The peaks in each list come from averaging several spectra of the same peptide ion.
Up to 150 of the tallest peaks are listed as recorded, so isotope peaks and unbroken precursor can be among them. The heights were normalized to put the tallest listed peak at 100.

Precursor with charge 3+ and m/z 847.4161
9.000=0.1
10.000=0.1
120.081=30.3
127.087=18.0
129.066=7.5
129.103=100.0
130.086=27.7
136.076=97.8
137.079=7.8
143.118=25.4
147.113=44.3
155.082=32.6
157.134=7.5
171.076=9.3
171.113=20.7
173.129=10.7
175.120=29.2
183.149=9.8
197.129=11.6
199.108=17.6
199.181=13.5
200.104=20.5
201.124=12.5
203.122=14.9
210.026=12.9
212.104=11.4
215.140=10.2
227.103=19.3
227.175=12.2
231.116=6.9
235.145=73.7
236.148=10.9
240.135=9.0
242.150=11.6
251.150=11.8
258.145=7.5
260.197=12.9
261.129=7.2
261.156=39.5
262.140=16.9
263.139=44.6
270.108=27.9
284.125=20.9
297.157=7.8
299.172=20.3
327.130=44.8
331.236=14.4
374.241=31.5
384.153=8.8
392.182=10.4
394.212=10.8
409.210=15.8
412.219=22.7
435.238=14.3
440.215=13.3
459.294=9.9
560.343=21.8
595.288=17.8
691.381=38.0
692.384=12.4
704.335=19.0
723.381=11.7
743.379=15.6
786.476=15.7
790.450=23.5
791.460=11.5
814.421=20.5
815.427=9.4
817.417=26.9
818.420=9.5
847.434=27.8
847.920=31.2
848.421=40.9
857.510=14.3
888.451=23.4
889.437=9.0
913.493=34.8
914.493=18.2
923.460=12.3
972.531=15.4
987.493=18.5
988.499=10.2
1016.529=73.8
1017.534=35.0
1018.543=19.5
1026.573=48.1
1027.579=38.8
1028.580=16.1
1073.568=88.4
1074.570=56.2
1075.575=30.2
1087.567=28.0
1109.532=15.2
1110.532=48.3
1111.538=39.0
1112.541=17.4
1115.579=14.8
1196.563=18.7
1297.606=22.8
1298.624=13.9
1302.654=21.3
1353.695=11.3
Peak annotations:
| m/z | ion |
|---|---|
| 129.103 | y1-18 |
| 147.113 | y1 |
| 120.081 | Imm-F |
| 130.086 | y1-17 |
| 817.417 | b7 |
| 888.451 | b8 |
| 1297.606 | y11 |
| 299.172 | AQV internal |
| 704.335 | b6 |
| 1196.563 | y10 |
| 595.288 | y4 |
| 262.140 | y2 |
| 409.210 | y3 |
| 1109.532 | y9 |
| 1115.579 | b10 |
| 1298.624 | y11 iso1 |
| 923.460 | y7 |
| 723.381 | y5 |
| 392.182 | y3-17 |
| 818.420 | b7 iso1 |
Peptide: KLMDDTIAQVQTSGEAEKWFDK
How sure: confident
PTMs: none; Elemental formula: C111H174N28O38S; Monoisotopic mass: 2539.2265 Da

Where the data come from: Taxonomy: Escherichia coli. Method used for fragmentation: HCD.